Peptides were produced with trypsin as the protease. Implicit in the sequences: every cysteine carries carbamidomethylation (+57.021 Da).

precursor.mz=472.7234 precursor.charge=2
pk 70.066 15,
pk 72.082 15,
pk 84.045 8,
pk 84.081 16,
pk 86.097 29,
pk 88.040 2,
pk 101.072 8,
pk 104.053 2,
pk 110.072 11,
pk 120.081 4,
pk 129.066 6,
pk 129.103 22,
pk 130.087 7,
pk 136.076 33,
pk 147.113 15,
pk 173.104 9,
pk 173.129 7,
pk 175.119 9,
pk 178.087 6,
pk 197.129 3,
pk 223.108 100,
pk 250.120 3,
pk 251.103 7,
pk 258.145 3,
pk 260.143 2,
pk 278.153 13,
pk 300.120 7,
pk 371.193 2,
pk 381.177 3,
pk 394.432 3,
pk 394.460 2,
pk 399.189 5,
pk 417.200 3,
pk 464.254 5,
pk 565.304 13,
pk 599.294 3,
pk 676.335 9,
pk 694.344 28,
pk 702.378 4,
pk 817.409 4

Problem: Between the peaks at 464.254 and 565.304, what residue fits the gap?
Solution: Gap 101.050: threonine (T), residue mass 101.048.

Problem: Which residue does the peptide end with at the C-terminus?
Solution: Lysine (K)

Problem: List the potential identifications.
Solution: SYETSVMK (confident)

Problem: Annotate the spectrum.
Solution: imm. V at 72.082; imm. E-H2O at 84.045; imm. K-NH3 at 84.081; imm. M at 104.053; y1-H2O at 129.103; y1-NH3 at 130.087; imm. Y at 136.076; y1 at 147.113; a2 at 223.108; b2 at 251.103; y2-H2O at 260.143; y2 at 278.153; ETSV internal at 417.200; y4 at 464.254; y5 at 565.304; y6-H2O at 676.335; y6 at 694.344

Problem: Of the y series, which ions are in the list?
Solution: y1, y2, y4, y5 and y6.